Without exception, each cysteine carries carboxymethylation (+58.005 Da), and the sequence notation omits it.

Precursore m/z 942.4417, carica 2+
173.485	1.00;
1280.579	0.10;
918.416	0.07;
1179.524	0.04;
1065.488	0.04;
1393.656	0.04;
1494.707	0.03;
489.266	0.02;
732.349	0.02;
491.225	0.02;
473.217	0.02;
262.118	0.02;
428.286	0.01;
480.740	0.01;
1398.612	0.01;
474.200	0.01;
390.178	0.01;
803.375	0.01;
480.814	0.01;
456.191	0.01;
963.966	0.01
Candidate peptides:
1. FNQTLTNFGENEGGIDK | 99%
PTMs: none
Formula: C81H122N22O30
Monoisotopic mass: 1882.8697 Da
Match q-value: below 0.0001
Fragment assignments: b2 at 262.118 | b3 at 390.178 | b4-H2O at 473.217 | b4-NH3 at 474.200 | y5 at 489.266 | b4 at 491.225 | y7 at 732.349 | y15-NH3++ at 803.375 | y9 at 918.416 | y10 at 1065.488 | y11 at 1179.524 | y12 at 1280.579 | y13 at 1393.656 | y14 at 1494.707

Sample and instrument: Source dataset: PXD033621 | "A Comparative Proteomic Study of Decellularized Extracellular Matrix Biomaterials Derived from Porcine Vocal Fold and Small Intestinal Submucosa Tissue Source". Sample: Sus scrofa. The sample: material: vocal fold; treatment: native (not decellularized). The proteins were cleaved with trypsin. The instrument was Orbitrap Fusion.